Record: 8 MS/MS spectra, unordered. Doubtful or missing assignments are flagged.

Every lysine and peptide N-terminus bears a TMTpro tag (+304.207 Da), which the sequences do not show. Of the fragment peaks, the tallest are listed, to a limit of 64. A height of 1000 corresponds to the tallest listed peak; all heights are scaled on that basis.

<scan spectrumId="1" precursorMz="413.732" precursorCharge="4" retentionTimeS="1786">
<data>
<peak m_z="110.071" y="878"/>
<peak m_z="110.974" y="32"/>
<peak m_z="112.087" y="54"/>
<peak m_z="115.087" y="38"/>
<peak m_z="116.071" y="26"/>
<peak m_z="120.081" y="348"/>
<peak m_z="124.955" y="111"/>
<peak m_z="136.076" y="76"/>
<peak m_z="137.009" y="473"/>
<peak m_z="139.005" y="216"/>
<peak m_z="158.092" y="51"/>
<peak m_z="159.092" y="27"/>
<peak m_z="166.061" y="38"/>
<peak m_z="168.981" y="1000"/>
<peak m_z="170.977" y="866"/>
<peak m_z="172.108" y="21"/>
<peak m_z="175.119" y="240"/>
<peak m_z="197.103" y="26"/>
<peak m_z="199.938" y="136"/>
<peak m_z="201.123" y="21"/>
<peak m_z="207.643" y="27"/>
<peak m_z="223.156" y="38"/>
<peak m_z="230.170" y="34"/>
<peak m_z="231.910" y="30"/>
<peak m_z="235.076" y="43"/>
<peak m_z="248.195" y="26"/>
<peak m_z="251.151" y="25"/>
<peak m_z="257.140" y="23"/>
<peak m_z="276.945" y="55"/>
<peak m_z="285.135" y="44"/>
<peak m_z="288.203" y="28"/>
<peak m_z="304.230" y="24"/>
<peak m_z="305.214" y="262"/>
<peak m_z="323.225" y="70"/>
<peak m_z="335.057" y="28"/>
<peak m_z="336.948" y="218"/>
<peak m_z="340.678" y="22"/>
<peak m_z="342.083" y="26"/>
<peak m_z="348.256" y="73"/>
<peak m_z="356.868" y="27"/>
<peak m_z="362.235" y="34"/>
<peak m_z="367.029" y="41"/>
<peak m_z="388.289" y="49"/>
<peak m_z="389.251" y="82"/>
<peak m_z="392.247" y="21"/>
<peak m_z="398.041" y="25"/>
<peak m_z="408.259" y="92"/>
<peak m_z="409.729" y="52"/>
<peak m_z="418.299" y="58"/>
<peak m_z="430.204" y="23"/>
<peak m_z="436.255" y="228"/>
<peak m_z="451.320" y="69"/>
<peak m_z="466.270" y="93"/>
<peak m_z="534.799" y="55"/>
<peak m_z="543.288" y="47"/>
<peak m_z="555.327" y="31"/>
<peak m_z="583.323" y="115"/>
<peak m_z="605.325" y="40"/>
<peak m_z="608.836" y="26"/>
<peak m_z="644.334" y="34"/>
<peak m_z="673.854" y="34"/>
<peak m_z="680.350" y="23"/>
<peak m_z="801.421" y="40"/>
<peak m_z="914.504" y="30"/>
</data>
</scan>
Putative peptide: MFHLGRTDTIR selected as M+1 (confidence 99%)
Measured neutral mass: 1650.899 Da (M+1 peak)
Explained peaks: 110.071 [H immonium], 112.087 [R-NH3 immonium], 120.081 [F immonium], 158.092 [y1-NH3], 175.119 [y1], 288.203 [y2], 305.214 [intact tag], 356.868 [y9+++], 389.251 [y3], 408.259 [a1], 409.729 [y7++], 430.204 [int GRTD], 436.255 [b1], 466.270 [y8++], 534.799 [y9++], 555.327 [a2], 583.323 [b2], 605.325 [y5], 801.421 [y7-NH3], 914.504 [y8-NH3]

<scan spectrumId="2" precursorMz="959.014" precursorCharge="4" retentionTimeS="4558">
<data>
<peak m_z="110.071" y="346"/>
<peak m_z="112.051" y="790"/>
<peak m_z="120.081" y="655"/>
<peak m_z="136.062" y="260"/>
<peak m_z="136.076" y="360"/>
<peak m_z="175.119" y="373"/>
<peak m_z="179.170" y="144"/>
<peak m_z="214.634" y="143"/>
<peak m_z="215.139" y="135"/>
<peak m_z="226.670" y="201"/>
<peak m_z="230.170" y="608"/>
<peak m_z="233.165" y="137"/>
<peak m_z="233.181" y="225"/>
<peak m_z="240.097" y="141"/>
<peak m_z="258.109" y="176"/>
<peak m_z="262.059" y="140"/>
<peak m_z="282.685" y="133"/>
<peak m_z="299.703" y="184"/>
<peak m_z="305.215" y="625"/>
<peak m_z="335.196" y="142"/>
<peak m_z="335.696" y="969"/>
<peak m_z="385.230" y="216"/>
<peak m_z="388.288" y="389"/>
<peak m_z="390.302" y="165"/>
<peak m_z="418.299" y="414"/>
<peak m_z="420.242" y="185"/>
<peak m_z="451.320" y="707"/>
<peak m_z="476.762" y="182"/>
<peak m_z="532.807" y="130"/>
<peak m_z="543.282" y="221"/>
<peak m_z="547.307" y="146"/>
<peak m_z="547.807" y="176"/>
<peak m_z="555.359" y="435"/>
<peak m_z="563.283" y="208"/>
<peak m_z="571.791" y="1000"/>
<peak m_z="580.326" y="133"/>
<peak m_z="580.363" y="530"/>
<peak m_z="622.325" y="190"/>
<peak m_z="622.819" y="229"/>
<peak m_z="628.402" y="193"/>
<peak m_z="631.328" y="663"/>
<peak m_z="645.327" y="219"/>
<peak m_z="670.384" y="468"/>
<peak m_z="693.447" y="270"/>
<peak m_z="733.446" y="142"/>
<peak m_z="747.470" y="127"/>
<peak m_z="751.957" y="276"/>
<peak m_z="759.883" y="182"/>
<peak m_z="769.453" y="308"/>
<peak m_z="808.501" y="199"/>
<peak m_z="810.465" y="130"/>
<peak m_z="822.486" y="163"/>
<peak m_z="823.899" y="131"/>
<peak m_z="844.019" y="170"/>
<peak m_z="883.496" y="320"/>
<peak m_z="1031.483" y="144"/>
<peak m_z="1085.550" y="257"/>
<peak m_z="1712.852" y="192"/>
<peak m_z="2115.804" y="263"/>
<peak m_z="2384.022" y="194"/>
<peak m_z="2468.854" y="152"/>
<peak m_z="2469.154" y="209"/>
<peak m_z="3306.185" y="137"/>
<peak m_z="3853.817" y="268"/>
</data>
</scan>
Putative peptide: LHDVNSDGFLDEQELEALFTKELEK selected as M+1 (confidence 90%); else LHDVNSDGFLDEQ[+0.9840]ELEALFTKELEK (confidence 5%)
Measured neutral mass: 3832.027 Da (M+1 peak)
Explained peaks, assuming the first: 110.071 [H immonium], 120.081 [F immonium], 240.097 [int EQ-H2O], 258.109 [int EQ], 305.215 [intact tag], 335.696 [b3++], 385.230 [b4++], 390.302 [a1], 418.299 [b1], 451.320 [y1], 476.762 [b6-H2O++], 543.282 [b7++], 555.359 [b2], 563.283 [b8-NH3++], 571.791 [b8++], 580.363 [y2], 645.327 [b9++], 670.384 [b3], 693.447 [y3], 751.957 [y7++], 769.453 [b4], 808.501 [y8++], 810.465 [int FTKE], 822.486 [y4], 823.899 [b12++], 844.019 [y9++], 883.496 [b5], 1085.550 [b7]

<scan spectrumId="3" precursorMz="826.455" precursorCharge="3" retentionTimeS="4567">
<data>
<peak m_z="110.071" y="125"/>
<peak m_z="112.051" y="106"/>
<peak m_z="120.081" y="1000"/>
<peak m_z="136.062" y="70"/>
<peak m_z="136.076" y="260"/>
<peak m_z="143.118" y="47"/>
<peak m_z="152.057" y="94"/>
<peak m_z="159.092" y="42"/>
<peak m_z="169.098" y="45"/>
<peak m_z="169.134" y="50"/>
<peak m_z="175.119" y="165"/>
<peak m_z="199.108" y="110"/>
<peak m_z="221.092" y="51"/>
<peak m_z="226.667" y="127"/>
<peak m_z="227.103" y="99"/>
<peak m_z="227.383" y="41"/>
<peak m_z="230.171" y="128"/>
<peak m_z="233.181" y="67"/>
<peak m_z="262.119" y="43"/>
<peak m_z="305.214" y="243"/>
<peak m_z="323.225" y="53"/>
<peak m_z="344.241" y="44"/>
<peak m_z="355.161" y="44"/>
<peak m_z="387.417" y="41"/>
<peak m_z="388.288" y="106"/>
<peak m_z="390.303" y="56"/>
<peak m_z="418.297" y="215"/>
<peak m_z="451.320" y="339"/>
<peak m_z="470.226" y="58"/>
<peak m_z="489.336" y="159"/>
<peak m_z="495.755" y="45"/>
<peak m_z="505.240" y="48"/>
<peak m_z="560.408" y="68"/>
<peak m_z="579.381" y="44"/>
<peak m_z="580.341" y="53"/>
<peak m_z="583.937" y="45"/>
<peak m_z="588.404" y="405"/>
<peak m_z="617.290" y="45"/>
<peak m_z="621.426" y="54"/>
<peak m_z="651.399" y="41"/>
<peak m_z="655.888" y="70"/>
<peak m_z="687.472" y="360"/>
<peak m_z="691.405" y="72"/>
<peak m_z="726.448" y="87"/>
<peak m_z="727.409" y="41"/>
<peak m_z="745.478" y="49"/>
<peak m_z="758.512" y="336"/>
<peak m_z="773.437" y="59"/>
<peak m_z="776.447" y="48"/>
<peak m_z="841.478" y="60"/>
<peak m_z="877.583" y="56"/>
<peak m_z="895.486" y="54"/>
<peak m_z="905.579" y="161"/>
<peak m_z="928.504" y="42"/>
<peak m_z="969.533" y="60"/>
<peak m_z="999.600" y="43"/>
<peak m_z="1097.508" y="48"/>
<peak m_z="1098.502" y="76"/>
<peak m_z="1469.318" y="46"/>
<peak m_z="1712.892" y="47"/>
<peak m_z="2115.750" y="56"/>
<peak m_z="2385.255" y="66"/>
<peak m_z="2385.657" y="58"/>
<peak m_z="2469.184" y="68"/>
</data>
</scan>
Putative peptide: IAVVAFFPEN[+0.9840]GVSDFQK (confidence 85%); else another sequence or form (confidence 15%)
Measured neutral mass: 2476.343 Da
Explained peaks: 120.081 [F immonium], 199.108 [int PE-CO], 227.103 [int PE], 305.214 [intact tag], 390.303 [a1], 418.297 [b1], 451.320 [y1], 489.336 [b2], 560.408 [a3], 579.381 [y2], 588.404 [b3], 687.472 [b4], 726.448 [y3], 758.512 [b5], 841.478 [y4], 877.583 [a6], 905.579 [b6], 928.504 [y5]

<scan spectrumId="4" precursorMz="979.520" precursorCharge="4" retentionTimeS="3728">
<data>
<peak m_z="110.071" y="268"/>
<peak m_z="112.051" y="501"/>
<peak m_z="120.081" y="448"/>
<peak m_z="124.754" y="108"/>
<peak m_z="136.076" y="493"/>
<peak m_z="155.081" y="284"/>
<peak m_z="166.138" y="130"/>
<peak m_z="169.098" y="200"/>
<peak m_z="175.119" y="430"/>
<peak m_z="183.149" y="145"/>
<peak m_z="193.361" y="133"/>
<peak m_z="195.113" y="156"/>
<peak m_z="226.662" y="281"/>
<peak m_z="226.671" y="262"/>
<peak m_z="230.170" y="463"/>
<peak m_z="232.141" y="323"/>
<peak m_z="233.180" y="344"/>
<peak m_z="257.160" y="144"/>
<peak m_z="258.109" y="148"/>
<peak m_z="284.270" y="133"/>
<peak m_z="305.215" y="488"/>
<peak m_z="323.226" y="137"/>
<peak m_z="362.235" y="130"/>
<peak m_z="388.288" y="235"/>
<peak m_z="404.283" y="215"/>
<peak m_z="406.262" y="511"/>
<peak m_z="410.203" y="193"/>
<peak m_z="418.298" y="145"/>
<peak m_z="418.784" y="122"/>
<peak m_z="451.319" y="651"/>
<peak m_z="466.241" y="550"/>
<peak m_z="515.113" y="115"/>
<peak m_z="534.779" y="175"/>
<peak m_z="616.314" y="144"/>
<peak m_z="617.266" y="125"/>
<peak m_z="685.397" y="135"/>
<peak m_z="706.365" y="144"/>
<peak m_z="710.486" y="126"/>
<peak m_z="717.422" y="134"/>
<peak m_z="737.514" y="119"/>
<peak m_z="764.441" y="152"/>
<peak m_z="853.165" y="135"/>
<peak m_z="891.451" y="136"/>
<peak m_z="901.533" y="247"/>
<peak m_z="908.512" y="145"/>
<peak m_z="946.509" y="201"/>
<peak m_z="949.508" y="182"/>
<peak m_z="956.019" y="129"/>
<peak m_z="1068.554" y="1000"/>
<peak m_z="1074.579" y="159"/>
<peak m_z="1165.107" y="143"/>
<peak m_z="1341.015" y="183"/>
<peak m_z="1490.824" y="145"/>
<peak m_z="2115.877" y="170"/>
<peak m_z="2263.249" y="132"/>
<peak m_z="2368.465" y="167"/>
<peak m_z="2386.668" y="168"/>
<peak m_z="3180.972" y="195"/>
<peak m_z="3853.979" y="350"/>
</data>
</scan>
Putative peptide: TPLLGDGPRAPFNQEGQSTGPPPLIPGLGQQGAQGR selected as M+2 (confidence 50%); else TPLLGDGPRAPFNQEGQ[+0.9840]STGPPPLIPGLGQQGAQGR selected as M+1 (confidence 5%); else another sequence or form (confidence 45%)
Measured neutral mass: 3914.051 Da (M+2 peak)
Explained peaks, assuming the first: 120.081 [F immonium], 175.119 [y1], 232.141 [y2], 305.215 [intact tag], 406.262 [b1], 534.779 [y11++], 616.314 [y6], 901.533 [b6], 949.508 [b15++], 1068.554 [y11]

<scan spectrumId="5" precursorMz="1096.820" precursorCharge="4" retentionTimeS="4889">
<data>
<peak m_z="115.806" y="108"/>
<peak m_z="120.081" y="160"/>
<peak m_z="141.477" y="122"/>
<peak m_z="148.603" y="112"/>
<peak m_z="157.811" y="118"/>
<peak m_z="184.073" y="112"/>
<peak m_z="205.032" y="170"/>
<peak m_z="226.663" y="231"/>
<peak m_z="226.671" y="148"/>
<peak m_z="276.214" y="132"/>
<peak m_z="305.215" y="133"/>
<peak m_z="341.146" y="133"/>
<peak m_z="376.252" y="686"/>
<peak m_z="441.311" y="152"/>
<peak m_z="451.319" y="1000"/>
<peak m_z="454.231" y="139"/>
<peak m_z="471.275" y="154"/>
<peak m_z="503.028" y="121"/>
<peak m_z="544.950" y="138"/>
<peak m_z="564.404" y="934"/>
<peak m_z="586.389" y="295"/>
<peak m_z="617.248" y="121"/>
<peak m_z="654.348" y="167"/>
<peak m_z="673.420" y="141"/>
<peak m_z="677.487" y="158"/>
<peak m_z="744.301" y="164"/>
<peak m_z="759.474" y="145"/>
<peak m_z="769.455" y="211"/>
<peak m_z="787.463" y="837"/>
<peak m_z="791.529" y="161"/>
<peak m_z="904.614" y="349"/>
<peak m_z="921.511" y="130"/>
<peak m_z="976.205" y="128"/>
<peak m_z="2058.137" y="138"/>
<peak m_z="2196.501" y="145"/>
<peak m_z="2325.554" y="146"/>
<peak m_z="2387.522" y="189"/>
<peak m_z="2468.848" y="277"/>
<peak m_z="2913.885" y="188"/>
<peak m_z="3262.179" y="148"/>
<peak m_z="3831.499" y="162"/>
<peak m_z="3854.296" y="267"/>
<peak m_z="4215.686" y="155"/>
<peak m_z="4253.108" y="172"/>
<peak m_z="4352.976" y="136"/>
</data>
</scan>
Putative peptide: APISNPGM[+15.9949]SEAGNFGGNSFMPAN[+0.9840]GLTVAQNQVLNLIK (confidence 30%); else APISNPGM[+15.9949]SEAGNFGGNSFMPANGLTVAQNQVLNLIK selected as M+1 (confidence 20%); else APISNPGMSEAGNFGGNSFM[+15.9949]PANGLTVAQNQVLNLIK selected as M+1 (confidence 15%); else APISNPGM[+15.9949]SEAGNFGGN[+0.9840]SFMPANGLTVAQNQVLNLIK (confidence 5%); else another sequence or form (confidence 30%)
Measured neutral mass: 4383.251 Da
Explained peaks, assuming the first: 120.081 [F immonium], 305.215 [intact tag], 341.146 [int PAN[+0.9840]G], 376.252 [b1], 451.319 [y1], 454.231 [int PAN[+0.9840]GL], 564.404 [y2], 586.389 [b3], 673.420 [b4], 677.487 [y3], 769.455 [b5-H2O], 787.463 [b5], 791.529 [y4], 904.614 [y5]

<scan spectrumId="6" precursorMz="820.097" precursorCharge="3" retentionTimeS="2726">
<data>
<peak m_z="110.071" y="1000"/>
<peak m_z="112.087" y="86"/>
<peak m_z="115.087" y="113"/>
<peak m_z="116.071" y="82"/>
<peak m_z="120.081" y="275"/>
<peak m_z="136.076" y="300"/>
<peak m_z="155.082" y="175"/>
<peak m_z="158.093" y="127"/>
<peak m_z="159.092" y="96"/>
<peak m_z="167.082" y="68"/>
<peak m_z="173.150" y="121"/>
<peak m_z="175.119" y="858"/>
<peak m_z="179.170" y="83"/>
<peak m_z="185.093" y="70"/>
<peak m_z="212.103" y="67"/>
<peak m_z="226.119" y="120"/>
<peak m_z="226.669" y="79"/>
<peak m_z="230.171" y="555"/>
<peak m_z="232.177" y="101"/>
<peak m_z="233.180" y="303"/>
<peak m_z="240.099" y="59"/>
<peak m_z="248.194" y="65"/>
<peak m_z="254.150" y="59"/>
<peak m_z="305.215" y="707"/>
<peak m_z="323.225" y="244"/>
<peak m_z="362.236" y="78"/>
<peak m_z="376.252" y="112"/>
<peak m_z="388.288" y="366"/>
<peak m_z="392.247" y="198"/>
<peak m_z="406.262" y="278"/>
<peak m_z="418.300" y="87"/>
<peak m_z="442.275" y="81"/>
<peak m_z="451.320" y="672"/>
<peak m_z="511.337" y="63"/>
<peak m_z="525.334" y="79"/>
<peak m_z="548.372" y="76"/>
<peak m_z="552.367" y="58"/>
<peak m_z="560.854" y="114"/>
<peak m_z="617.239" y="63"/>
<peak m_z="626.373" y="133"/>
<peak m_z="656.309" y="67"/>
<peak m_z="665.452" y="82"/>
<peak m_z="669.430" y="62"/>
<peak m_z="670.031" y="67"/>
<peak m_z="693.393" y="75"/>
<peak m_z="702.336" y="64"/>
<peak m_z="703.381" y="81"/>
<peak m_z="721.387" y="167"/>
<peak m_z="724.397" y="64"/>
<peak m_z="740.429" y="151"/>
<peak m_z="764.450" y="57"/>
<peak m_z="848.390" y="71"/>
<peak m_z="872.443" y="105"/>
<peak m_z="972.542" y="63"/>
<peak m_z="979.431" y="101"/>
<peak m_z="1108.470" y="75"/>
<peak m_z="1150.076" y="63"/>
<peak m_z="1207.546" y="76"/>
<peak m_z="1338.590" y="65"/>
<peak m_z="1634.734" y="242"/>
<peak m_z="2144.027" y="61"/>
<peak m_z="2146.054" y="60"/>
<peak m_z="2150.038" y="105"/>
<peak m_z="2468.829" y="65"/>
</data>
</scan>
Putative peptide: SKPGAAMVEMADGYAVD[-18.0106]R (confidence 45%); else SKPGAAMVEMAD[-18.0106]GYAVDR (confidence 40%); else another sequence or form (confidence 15%)
Measured neutral mass: 2457.269 Da
Explained peaks, assuming the first: 112.087 [R-NH3 immonium], 136.076 [Y immonium], 158.093 [y1-NH3], 175.119 [y1], 226.119 [int PGA], 305.215 [intact tag], 392.247 [b1], 525.334 [b5++], 560.854 [b6++], 626.373 [b7++], 740.429 [b9++], 848.390 [y8], 979.431 [y9], 1108.470 [y10], 1207.546 [y11], 1338.590 [y12], 1634.734 [y16]

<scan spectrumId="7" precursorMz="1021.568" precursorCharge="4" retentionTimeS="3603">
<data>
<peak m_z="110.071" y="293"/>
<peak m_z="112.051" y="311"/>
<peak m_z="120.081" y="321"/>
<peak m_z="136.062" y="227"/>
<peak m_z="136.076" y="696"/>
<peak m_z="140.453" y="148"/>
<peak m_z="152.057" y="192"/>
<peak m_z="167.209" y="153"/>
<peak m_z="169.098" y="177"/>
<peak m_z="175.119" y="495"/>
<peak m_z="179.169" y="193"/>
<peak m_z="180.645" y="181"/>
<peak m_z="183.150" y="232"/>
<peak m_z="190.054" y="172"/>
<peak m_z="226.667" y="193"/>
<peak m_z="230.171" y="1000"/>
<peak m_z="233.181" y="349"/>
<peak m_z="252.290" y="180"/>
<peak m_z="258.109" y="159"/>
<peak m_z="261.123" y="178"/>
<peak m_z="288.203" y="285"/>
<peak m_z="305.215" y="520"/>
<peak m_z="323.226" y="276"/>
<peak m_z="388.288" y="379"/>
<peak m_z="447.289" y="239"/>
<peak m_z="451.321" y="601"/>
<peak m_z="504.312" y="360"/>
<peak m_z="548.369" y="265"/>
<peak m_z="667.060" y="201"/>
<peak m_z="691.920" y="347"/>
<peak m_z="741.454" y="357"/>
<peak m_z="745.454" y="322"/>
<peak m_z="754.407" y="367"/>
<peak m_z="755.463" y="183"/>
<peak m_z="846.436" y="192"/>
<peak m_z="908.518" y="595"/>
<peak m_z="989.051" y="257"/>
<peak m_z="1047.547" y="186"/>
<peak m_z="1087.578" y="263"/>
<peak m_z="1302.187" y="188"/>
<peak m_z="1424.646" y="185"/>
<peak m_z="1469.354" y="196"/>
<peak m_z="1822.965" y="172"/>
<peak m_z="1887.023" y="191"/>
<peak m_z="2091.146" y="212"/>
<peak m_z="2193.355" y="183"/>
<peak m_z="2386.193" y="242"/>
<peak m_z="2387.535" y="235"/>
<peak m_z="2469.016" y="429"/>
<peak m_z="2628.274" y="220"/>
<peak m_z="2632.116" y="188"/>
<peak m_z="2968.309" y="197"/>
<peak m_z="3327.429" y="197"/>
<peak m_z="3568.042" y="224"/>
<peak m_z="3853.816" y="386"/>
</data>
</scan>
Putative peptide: AASGYPVKVPLEVQEADEAKLQQTEAELR selected as M+1 (confidence 85%); else another sequence or form (confidence 15%)
Measured neutral mass: 4082.243 Da (M+1 peak)
Explained peaks: 136.076 [Y immonium], 175.119 [y1], 288.203 [y2], 305.215 [intact tag], 447.289 [b2], 691.920 [b8++], 741.454 [b9++], 754.407 [b5], 846.436 [y7], 1087.578 [y9]

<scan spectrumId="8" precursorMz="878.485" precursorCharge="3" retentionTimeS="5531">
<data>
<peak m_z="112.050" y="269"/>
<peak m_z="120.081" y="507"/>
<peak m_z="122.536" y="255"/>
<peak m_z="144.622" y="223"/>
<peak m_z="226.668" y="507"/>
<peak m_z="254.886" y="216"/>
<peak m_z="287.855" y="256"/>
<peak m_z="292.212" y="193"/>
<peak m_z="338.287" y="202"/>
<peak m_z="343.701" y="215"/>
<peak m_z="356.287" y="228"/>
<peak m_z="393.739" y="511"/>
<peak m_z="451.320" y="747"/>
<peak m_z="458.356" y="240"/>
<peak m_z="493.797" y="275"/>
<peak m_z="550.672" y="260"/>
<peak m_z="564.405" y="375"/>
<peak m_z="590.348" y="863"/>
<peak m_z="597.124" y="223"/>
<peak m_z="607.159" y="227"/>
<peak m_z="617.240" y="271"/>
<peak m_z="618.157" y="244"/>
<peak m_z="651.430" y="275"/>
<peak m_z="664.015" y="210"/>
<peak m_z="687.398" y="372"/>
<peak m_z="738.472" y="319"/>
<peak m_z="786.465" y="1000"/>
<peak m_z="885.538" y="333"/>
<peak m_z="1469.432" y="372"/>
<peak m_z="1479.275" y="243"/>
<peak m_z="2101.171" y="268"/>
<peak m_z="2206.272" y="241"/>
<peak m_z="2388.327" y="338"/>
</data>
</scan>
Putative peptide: VADPVVTFCETVVETSSLK selected as M+1 (confidence 90%)
Measured neutral mass: 2632.433 Da (M+1 peak)
Explained peaks: 120.081 [F immonium], 451.320 [y1], 564.405 [y2], 590.348 [b3], 651.430 [y3], 687.398 [b4], 738.472 [y4], 786.465 [b5], 885.538 [b6]

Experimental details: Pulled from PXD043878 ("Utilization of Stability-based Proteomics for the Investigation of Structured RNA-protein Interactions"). Sample species: Homo sapiens. Conditions of this sample: strain: LNCaP; material: nuclear lysate. The peptides come from proteins digested with trypsin. Spectra from Orbitrap Exploris 480, fragmentation method HCD.